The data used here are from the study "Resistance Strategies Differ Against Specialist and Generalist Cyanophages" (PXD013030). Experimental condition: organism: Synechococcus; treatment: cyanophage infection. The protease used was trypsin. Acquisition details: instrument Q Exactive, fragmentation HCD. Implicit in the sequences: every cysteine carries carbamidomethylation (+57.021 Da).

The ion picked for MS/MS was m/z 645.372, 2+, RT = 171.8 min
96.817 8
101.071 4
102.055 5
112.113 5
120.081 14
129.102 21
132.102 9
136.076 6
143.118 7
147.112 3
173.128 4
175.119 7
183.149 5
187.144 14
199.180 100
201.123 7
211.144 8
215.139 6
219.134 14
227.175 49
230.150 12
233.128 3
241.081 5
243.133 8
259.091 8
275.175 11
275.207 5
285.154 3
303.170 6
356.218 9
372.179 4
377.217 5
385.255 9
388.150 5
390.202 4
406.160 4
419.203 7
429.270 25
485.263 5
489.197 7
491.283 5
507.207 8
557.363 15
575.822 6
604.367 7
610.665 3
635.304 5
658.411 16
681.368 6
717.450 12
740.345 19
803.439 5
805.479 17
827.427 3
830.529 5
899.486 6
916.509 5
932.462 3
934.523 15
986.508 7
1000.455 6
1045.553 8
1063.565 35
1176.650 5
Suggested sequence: IIEEFTKPLSL
P(correct): 0.99
Modifications: none; Molecular formula: C61H100N12O18; Explained intensity: 65%; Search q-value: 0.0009; Observed mass: 1288.729 Da; Order taken from the database: P8-L9
Assigned peaks:
- 132.102: y1
- 219.134: y2
- 429.270: y4
- 557.363: y5
- 658.411: y6
- 805.479: y7
- 934.523: y8
- 1063.565: y9
- 1176.650: y10
- 227.175: b2
- 356.218: b3
- 485.263: b4
- 201.123: y2-H2O
- 916.509: y8-H2O
- 1045.553: y9-H2O
- 199.180: a2
- 183.149: internal-PL-CO
- 211.144: internal-PL
- 215.139: internal-IE-CO
- 230.150: internal-TK
- 241.081: internal-EE-H2O
- 243.133: internal-IE
- 259.091: internal-EE
- 372.179: internal-IEE
- 377.217: internal-FTK
- 388.150: internal-EEF-H2O
- 406.160: internal-EEF
- 507.207: internal-EEFT
- 102.055: imm(E)
- 120.081: imm(F)